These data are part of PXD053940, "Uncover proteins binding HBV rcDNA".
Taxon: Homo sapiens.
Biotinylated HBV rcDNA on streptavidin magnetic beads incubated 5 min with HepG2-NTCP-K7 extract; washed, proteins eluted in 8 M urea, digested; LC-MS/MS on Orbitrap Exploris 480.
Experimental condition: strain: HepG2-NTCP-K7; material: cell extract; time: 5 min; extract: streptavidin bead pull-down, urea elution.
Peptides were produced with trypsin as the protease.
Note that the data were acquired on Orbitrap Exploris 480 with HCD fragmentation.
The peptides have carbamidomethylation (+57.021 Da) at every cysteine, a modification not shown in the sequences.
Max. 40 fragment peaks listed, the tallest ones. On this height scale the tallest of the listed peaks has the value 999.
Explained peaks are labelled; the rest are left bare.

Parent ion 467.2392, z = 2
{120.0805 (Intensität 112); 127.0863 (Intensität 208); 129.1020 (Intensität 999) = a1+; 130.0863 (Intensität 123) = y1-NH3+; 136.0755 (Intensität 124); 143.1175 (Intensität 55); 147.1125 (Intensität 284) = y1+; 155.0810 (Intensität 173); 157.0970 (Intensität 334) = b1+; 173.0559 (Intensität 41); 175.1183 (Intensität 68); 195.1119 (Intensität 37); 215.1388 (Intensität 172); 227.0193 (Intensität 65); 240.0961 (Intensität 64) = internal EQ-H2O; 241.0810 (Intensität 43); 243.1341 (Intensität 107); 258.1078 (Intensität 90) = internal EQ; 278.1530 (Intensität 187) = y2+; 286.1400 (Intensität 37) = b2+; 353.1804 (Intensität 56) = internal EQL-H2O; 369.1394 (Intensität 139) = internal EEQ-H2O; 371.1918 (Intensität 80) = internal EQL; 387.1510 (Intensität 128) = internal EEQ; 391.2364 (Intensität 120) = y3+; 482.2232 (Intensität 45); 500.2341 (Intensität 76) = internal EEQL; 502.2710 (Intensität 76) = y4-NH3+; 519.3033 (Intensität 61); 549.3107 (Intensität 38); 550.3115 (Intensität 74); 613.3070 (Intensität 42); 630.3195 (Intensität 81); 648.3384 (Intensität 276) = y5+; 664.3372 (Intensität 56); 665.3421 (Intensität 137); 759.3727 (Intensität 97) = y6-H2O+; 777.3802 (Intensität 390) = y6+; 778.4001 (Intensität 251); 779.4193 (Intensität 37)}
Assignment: (+43.01)-LEEQLMK
Confidence: strong
Chemical formula: C39H68N10O14S
Mass error: +0.1 ppm
Share of listed intensity explained: 64%
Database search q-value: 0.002
Source protein: DNA topoisomerase 1 (TOP1, P11387)
Stretches of unproven order: E3-Q4